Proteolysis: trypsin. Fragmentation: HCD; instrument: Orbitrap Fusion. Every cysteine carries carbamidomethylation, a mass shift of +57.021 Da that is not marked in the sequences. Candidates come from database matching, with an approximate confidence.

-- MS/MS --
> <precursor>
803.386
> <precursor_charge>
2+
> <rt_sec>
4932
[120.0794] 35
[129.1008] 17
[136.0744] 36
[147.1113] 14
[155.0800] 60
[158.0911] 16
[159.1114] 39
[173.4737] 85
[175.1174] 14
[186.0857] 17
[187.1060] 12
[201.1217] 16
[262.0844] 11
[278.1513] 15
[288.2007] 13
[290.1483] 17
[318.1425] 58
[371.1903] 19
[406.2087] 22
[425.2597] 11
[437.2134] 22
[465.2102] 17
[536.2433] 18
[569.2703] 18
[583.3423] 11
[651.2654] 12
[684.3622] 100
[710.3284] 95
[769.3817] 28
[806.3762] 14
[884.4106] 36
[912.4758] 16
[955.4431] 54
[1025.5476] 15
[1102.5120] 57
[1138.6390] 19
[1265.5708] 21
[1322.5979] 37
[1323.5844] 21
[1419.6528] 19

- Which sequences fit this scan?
  SVPGYFADSLYGAMK
Probability correct: 99%

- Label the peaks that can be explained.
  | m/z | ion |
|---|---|
| 120.0794 | F immonium |
| 129.1008 | y1-H2O |
| 136.0744 | Y immonium |
| 147.1113 | y1 |
| 155.0800 | internal-PG |
| 159.1114 | a2 |
| 187.1060 | b2 |
| 201.1217 | internal-SL |
| 278.1513 | y2 |
| 318.1425 | internal-PGY |
| 406.2087 | y4 |
| 465.2102 | internal-PGYF |
| 536.2433 | internal-PGYFA |
| 569.2703 | y5 |
| 710.3284 | y13^2+ |
| 769.3817 | y7 |
| 884.4106 | y8 |
| 955.4431 | y9 |
| 1102.5120 | y10 |
| 1265.5708 | y11 |
| 1322.5979 | y12 |
| 1419.6528 | y13 |

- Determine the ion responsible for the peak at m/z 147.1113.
  Assignment for m/z 147.1113: y1, i.e. the last residue (K), charge 1+.